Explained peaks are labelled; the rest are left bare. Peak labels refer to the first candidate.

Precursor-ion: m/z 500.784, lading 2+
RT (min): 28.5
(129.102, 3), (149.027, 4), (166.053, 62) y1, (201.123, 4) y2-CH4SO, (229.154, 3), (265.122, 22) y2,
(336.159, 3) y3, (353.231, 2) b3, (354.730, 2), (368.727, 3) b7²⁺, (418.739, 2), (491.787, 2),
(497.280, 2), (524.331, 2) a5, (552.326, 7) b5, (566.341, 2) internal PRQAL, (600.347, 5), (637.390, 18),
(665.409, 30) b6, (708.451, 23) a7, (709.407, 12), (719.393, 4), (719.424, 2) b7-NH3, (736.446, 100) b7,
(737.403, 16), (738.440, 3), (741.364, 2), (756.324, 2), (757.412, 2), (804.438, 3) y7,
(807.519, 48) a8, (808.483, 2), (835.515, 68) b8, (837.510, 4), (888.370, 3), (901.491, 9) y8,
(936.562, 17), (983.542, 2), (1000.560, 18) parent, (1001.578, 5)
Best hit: VPRQALAVM(ox) - 99%
Molecular formula: C43H77N13O12S
Theoretical neutral mass: 999.5535 Da
Explained intensity: 78%
Backbone bonds with an ion: 7 of 8
Organism: Homo sapiens
Measured neutral mass: 999.553 Da
Stretches of unproven order: Q4-A5

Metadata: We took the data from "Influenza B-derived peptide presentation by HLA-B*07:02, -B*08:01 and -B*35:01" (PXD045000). organism=Homo sapiens. The sample: strain: C1R.B*07:02; material: B-lymphoblastoid cells; genotype: transfected with HLA-B*07:02; treatment: uninfected; extract: HLA class I peptides immunopurified with W6/32 antibody; fraction: pool 6. No protease was added before measurement. Acquired on Q Exactive.